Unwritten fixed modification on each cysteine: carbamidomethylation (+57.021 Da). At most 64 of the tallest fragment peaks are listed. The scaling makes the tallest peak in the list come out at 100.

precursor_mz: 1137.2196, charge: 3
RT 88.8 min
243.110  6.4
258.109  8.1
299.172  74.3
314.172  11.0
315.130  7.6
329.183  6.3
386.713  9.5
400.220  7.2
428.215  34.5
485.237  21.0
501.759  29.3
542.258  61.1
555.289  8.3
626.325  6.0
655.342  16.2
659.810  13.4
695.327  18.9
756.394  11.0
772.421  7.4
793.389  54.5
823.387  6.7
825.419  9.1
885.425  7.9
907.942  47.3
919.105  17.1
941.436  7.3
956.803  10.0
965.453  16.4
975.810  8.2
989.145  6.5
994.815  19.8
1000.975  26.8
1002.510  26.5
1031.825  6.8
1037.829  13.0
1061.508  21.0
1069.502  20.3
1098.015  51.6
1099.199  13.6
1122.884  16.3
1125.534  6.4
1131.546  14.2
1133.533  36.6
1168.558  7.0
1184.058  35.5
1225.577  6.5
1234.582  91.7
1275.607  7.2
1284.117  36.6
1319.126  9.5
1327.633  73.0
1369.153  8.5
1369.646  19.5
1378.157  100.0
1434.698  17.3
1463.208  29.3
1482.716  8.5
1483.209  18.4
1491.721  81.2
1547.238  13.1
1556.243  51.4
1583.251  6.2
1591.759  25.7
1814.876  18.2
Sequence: [+43.0058]-ALAEGGLTSVTTAGHADTQPVASNDTEAGRAQNR
Probability correct: 90%
Chemical formula: C137H225N47O55 | Theoretical neutral mass: 3408.6254 Da | Precursor mass error: +3.4 ppm | Explained intensity: 91% | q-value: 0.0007 | Organism: Candidatus Nitrospira | Order not fixed by the main ion series: T18-Q19, P20-V21, S23-D25, T26-E27, A28-R34
Peak assignments: 243.110 = internal QN, 258.109 = internal AEG, 299.172 = b3, 314.172 = y5-NH3++, 315.130 = internal AEGG, 329.183 = internal GGLT, 386.713 = y7++, 400.220 = a4, 428.215 = b4, 485.237 = b5, 501.759 = y9++, 542.258 = b6, 655.342 = b7, 659.810 = y12++, 695.327 = y13++, 756.394 = b8, 772.421 = y7, 793.389 = y15++, 825.419 = b9-H2O, 907.942 = y17++, 965.453 = y18++, 1000.975 = y19++, 1002.510 = y9, 1037.829 = y31+++, 1061.508 = y32+++, 1069.502 = y20++, 1098.015 = y21++, 1099.199 = y33+++, 1131.546 = parent-NH3+++, 1133.533 = y22++, 1184.058 = y23++, 1225.577 = y24-H2O++, 1234.582 = y24++, 1275.607 = y25-NH3++, 1284.117 = y25++, 1319.126 = y26-NH3++, 1327.633 = y26++, 1369.153 = y27-H2O++, 1369.646 = y27-NH3++, 1378.157 = y27++, 1434.698 = y28++, 1463.208 = y29++, 1482.716 = y30-H2O++, 1483.209 = y30-NH3++, 1491.721 = y30++, 1547.238 = y31-H2O++, 1556.243 = y31++, 1583.251 = y32-NH3++, 1591.759 = y32++, 1814.876 = y17

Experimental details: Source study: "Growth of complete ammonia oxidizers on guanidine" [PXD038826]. Organism(s): Candidatus Nitrospira inopinata. The protease used was trypsin. For these measurements the instrument was Q Exactive HF and fragmentation was done by HCD.